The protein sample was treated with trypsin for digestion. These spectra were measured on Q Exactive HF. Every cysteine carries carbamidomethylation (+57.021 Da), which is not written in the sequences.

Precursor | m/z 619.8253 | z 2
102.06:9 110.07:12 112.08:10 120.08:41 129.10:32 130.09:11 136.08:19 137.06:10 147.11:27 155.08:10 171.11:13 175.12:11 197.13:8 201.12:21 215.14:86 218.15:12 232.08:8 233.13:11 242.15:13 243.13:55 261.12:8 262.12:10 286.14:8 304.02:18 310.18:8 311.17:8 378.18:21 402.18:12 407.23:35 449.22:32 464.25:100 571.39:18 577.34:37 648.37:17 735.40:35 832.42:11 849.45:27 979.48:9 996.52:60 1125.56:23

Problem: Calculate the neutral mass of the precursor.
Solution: 1237.636 Da. Working: subtract the proton mass 1.00728 from the m/z, then multiply by 2.

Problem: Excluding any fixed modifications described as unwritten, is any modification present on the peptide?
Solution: No.

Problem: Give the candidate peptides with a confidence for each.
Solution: IEFNSAIGPYK
Confidence in the match: 0.99

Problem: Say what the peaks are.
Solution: 102.06 = immonium E, 120.08 = immonium F, 129.10 = y1-H2O, 130.09 = y1-NH3, 136.08 = immonium Y, 147.11 = y1, 155.08 = internal GP, 171.11 = internal IG, 215.14 = a2, 233.13 = internal PY-CO, 242.15 = internal AIG, 243.13 = b2, 261.12 = internal PY, 262.12 = internal FN, 310.18 = y2, 407.23 = y3, 464.25 = y4, 577.34 = y5, 648.37 = y6, 735.40 = y7, 832.42 = b8, 849.45 = y8, 979.48 = y9-NH3, 996.52 = y9, 1125.56 = y10

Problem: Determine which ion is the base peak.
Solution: Ion: y4. m/z: 464.25. Corresponds to the last 4 residues (GPYK), charge 1+.

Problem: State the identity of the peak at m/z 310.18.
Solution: At m/z 310.18 the ion is y2, which denotes the last 2 residues (YK), charge 1+.